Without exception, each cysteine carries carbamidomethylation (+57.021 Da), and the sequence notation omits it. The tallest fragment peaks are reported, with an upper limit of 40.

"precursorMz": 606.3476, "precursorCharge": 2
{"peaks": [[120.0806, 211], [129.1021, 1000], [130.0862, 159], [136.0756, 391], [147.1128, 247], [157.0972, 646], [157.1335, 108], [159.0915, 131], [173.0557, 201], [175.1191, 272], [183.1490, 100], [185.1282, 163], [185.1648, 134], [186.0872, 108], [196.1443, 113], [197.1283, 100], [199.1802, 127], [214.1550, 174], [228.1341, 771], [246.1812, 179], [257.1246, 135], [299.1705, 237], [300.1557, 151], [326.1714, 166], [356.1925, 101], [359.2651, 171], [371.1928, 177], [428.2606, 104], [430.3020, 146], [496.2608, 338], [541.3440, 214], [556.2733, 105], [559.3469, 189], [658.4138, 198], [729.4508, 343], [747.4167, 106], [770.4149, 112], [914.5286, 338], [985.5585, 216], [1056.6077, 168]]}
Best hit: (ac)-IAAGQAVEAIVK [good, 90%]
Mass error: -9.5 ppm | Cleavages seen: 10 of 11 | Protein: TATA-binding protein-associated factor 172 (BTAF1, O14981) | Residues: 60-71 | Taxon: Homo sapiens | Precursor neutral mass: 1210.681 Da
Ion assignments: 147.1128 y1 +K, 246.1812 y2 +V, 359.2651 y3 +I, 430.3020 y4 +A, 559.3469 y5 +E, 658.4138 y6 +V, 729.4508 y7 +A, 914.5286 y9 +GQ, 985.5585 y10 +A, 1056.6077 y11 +A, 129.1021 y1-18, 130.0862 y1-17, 257.1246 internal AGQ, 299.1705 internal QAV, 300.1557 internal AVE, 356.1925 internal GQAV, 371.1928 internal AVEA

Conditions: Sample: Homo sapiens. Recorded for this sample: clinical group: histologically normal; time: adult; material: CD4+ T cells; extract: basic reversed-phase peptide fractionation; method: basic reversed-phase fractionation, LTQ Orbitrap Elite; fraction: 08. Digestion enzyme: trypsin. The fragmentation method was HCD.